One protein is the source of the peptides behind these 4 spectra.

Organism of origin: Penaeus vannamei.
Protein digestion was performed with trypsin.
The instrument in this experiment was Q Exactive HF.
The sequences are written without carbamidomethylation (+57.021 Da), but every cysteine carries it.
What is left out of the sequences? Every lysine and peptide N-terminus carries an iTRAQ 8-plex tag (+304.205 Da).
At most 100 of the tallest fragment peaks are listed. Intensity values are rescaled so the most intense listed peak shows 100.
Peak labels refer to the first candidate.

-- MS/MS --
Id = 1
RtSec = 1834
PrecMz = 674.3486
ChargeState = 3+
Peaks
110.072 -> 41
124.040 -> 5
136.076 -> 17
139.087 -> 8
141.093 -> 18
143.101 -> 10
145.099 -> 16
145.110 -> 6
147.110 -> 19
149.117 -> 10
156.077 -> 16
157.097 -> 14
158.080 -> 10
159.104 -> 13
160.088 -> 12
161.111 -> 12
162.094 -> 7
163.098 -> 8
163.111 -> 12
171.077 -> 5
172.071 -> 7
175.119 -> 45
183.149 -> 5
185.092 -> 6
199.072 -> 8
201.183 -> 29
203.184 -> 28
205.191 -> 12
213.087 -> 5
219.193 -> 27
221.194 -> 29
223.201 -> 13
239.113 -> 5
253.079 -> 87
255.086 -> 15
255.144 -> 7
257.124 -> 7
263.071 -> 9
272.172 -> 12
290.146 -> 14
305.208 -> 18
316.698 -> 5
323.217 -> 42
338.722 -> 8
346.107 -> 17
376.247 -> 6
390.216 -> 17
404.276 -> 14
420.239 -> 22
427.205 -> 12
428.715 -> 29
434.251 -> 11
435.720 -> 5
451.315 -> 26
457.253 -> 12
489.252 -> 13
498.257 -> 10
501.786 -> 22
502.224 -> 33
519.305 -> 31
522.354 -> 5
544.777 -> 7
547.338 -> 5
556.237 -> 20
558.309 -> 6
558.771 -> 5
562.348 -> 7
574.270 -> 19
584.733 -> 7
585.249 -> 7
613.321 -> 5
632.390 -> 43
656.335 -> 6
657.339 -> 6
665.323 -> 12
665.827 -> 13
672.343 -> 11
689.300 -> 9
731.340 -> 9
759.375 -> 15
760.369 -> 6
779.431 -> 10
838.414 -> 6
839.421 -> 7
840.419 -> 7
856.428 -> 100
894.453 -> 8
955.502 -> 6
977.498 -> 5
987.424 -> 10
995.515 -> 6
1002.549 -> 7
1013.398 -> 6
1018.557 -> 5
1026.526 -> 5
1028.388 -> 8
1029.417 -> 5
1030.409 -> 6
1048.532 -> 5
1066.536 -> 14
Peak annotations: 175.119 [y1] | 272.172 [y2] | 457.253 [y4] | 558.309 [y5] | 672.343 [y6] | 759.375 [y7] | 856.428 [y8] | 428.715 [y8²⁺] | 955.502 [y9] | 1026.526 [y10] | 420.239 [b1] | 519.305 [b2] | 632.390 [b3] | 779.431 [b4] | 894.453 [b5] | 995.515 [b6] | 1066.536 [b7] | 255.144 [y2-NH3] | 838.414 [y8-H2O] | 977.498 [b6-H2O] | 1048.532 [b7-H2O]
Call: DVIM[Oxidation]DTAVPSNTGQPR (99%)

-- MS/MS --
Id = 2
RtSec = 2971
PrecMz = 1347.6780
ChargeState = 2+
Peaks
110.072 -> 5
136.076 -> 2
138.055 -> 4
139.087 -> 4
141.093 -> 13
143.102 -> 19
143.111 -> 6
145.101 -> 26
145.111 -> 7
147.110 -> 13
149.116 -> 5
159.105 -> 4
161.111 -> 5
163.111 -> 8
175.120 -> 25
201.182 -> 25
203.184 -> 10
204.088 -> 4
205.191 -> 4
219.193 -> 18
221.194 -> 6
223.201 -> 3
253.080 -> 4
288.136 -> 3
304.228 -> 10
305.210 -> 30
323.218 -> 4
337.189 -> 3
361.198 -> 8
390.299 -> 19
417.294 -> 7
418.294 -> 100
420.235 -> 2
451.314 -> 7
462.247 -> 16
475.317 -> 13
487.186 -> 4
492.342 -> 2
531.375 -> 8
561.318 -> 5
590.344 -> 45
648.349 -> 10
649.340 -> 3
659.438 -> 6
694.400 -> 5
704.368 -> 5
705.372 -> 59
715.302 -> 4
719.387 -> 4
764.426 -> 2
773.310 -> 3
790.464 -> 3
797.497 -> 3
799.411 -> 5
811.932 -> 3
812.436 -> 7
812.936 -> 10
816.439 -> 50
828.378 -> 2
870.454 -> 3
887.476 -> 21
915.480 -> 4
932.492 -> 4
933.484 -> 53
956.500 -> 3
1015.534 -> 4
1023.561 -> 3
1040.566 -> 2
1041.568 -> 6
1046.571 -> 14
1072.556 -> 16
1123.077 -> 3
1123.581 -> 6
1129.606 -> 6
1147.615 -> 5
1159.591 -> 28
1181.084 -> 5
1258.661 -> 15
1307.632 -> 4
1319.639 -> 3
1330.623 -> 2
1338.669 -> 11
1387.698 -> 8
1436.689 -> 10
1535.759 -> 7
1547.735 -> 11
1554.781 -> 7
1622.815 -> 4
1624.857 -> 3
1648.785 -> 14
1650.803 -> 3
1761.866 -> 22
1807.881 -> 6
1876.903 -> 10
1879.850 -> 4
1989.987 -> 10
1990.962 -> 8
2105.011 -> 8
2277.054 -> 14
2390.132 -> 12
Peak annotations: 175.120 [y1] | 361.198 [y2] | 462.247 [y3] | 561.318 [y4] | 648.349 [y5] | 719.387 [y6] | 816.439 [y7] | 887.476 [y8] | 1015.534 [y9] | 1072.556 [y10] | 1159.591 [y11] | 1258.661 [y12] | 1387.698 [y13] | 1547.735 [y14] | 1648.785 [y15] | 1761.866 [y16] | 1876.903 [y17] | 1989.987 [y18] | 2105.011 [y19] | 2277.054 [y21] | 418.294 [b1] | 475.317 [b2] | 590.344 [b3] | 705.372 [b4] | 933.484 [b6] | 1046.571 [b7] | 1147.615 [b8] | 1307.632 [b9] | 1436.689 [b10] | 1535.759 [b11] | 1622.815 [b12] | 1807.881 [b14] | 799.411 [y7-NH3] | 870.454 [y8-NH3] | 915.480 [b6-H2O] | 1129.606 [b8-H2O] | 390.299 [a1] | 1338.669 [precursor-H2O²⁺] | 288.136 [internal TW]
Call: IGDDIDLTCEVSGQAPASVTWR (99%)

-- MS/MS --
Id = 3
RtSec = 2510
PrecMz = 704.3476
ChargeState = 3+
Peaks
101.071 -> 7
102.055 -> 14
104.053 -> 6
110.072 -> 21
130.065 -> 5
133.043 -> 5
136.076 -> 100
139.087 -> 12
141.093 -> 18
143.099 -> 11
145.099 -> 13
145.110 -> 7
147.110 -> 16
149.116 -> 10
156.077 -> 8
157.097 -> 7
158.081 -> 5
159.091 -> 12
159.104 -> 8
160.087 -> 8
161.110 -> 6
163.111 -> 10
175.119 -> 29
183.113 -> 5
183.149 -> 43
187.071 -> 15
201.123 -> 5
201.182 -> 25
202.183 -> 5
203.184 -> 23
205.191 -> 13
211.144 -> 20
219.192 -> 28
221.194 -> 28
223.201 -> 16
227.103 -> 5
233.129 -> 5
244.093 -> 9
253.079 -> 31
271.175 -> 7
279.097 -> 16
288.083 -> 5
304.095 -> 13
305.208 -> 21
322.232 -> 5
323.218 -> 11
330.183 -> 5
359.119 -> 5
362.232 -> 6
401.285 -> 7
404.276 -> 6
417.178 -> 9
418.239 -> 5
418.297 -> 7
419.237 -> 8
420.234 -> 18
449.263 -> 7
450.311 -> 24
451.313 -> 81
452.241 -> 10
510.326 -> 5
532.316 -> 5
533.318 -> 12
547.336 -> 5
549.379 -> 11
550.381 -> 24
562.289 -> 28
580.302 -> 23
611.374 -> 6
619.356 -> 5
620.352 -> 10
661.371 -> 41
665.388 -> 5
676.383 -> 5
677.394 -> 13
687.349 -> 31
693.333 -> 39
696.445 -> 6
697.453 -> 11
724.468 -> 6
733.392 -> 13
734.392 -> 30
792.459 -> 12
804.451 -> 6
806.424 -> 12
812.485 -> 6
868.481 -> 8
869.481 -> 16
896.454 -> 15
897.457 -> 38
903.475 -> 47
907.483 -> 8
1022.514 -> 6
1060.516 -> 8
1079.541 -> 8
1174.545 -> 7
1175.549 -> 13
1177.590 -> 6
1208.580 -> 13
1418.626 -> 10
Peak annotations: 175.119 [y1] | 418.239 [y4] | 562.289 [y6] | 693.333 [y7] | 806.424 [y8] | 903.475 [y9] | 452.241 [y9²⁺] | 362.232 [b1] | 449.263 [b2] | 580.302 [b3] | 792.459 [b5] | 907.483 [b6] | 1022.514 [b7] | 1079.541 [b8] | 1208.580 [b9] | 102.055 [imm E] | 104.053 [imm M]
Call: GSMIVDDGEPIMGSSVGR (99%)

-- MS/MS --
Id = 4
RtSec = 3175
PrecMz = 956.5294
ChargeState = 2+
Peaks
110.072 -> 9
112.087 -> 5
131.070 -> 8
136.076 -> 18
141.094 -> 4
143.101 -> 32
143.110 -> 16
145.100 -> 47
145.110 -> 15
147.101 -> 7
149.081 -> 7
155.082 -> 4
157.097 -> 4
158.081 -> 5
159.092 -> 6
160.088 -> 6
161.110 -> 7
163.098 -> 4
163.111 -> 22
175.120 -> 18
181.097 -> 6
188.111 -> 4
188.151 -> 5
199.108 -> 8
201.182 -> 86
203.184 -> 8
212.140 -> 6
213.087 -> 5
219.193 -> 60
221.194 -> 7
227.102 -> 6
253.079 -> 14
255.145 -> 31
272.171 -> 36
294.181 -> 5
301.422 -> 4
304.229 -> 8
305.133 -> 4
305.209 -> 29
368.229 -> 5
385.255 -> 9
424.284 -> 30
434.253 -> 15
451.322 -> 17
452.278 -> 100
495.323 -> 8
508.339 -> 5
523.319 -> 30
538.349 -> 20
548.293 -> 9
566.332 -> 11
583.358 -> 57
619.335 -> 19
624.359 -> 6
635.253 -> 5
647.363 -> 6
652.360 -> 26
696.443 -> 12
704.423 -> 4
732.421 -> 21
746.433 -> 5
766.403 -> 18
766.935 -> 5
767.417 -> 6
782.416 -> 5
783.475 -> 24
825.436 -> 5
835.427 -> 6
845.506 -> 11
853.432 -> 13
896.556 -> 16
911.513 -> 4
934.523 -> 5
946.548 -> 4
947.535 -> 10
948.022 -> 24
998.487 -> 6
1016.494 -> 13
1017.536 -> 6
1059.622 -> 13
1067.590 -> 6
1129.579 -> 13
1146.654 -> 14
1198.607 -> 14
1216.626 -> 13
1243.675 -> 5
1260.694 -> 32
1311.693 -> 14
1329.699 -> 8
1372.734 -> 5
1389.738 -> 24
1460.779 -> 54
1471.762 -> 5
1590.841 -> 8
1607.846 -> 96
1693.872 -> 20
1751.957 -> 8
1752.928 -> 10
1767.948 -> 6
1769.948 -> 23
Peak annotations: 175.120 [y1] | 272.171 [y2] | 385.255 [y3] | 583.358 [y5] | 696.443 [y6] | 783.475 [y7] | 896.556 [y8] | 1059.622 [y9] | 1146.654 [y10] | 1260.694 [y11] | 1389.738 [y12] | 1460.779 [y13] | 452.278 [b1] | 523.319 [b2] | 652.360 [b3] | 766.403 [b4] | 853.432 [b5] | 1016.494 [b6] | 1129.579 [b7] | 1216.626 [b8] | 1329.699 [b9] | 255.145 [y2-NH3] | 368.229 [y3-NH3] | 566.332 [y5-NH3] | 1243.675 [y11-NH3] | 835.427 [b5-H2O] | 998.487 [b6-H2O] | 1198.607 [b8-H2O] | 1311.693 [b9-H2O] | 424.284 [a1] | 495.323 [a2] | 624.359 [a3] | 825.436 [a5] | 947.535 [precursor-H2O²⁺] | 948.022 [precursor-NH3²⁺] | 181.097 [internal PT-H2O] | 199.108 [internal PT] | 112.087 [imm R-NH3] | 136.076 [imm Y]
Call: FAENSYLSLPTLPR (99%)

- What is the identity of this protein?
  Putative basement membrane-specific heparan sulfate proteoglycan core protein isoform X11 (C7M84_005268, A0A3R7SUV3).